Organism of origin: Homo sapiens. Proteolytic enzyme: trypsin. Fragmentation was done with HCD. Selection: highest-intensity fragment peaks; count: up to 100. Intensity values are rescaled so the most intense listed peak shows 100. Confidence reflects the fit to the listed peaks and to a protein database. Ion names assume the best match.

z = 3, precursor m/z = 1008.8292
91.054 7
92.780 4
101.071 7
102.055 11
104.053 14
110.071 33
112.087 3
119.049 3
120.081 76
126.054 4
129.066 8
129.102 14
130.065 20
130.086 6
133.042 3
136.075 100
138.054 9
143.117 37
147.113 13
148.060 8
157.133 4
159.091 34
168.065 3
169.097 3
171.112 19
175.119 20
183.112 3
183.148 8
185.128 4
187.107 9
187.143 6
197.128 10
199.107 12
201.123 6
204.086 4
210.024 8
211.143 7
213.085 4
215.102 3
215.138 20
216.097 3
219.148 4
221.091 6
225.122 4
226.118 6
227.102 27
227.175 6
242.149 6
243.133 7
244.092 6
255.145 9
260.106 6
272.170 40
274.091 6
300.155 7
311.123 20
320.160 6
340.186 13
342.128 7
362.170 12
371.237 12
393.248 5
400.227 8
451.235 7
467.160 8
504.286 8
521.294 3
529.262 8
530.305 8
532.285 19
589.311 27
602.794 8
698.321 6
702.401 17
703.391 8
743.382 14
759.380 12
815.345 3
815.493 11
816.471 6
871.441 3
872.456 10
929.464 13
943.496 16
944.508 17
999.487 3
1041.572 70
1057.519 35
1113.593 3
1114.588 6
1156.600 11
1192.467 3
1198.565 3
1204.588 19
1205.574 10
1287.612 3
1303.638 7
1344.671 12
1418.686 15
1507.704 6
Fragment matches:
101.071  imm. Q
102.055  imm. E
104.053  imm. M
110.071  imm. H
112.087  imm. R-NH3
120.081  imm. F
136.075  imm. Y
143.117  int(LG-CO)
159.091  imm. W
171.112  int(LG)
175.119  y1
183.112  int(LS-H2O)
187.107  int(VD-CO)
197.128  a2
199.107  int(PE-CO)
201.123  int(LS)
213.085  int(DP)
215.102  int(VD)
221.091  int(YG)
225.122  b2
227.102  int(PE)
227.175  int(LL)
243.133  y4-NH3++
255.145  y2-NH3
272.170  y2
320.160  int(VYG)
340.186  int(PEL)
342.128  int(DPE)
362.170  int(FVD)
371.237  y3
467.160  int(YGMD)
521.294  y9++
529.262  b9++
532.285  b5
589.311  y5
602.794  b10++
702.401  y6
743.382  b7
759.380  b13++
815.493  y7
929.464  b8
944.508  y8
1041.572  y9
1057.519  b9
1156.600  y10
1198.565  y20++
1204.588  b10
1303.638  b11
1344.671  y12
1418.686  b12
1507.704  y13
Matches:
- (pyro)-QLGLHPNWQFVDVYGMDPELLSMVPR (99%)
Modifications: cyclisation to pyroglutamate on the N-terminus
Molecular formula: C139H206N34O38S2
Share of listed intensity explained: 72%
Backbone bonds with an ion: 20 of 25
Taxon: Homo sapiens
Stretches of unproven order: Q1-L2, G3-H5, G15-M16, S22-M23